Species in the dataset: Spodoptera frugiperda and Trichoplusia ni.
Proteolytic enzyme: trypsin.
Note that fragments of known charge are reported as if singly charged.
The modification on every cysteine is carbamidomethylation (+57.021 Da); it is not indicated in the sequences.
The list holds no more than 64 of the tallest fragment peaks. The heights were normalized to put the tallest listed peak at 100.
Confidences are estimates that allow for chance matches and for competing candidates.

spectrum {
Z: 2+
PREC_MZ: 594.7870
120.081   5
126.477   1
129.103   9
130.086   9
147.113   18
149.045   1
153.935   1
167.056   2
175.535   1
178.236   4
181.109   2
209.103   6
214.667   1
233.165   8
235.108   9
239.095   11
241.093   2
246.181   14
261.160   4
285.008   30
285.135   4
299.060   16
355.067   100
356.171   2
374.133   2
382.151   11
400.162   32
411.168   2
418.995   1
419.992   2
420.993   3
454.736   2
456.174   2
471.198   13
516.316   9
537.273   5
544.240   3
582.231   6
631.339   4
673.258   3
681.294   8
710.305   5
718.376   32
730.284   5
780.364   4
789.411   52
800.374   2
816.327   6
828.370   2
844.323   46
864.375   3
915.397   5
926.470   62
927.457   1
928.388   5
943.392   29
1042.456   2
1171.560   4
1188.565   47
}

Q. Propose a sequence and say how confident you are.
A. DFHASDGNVVK
Confidence: confident

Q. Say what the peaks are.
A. 926.470 y9, 789.411 y8, 1188.565 parent, 844.323 b8, 718.376 y7, 400.162 b3, 943.392 b9, 147.113 y1, 246.181 y2, 471.198 b4, 382.151 b3-H2O, 129.103 y1-H2O, 235.108 a2, 516.316 y5, 130.086 y1-NH3, 816.327 a8, 209.103 int HA, 730.284 b7, 915.397 a9, 120.081 imm F, 537.273 y10²⁺, 631.339 y6, 285.135 int FH, 673.258 b6, 1042.456 b10, 454.736 y9-H2O²⁺, 356.171 int FHA, 181.109 int HA-CO, 374.133 int SDGN

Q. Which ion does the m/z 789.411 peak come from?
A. m/z 789.411 represents y8, namely the last 8 residues (ASDGNVVK), charge 1+.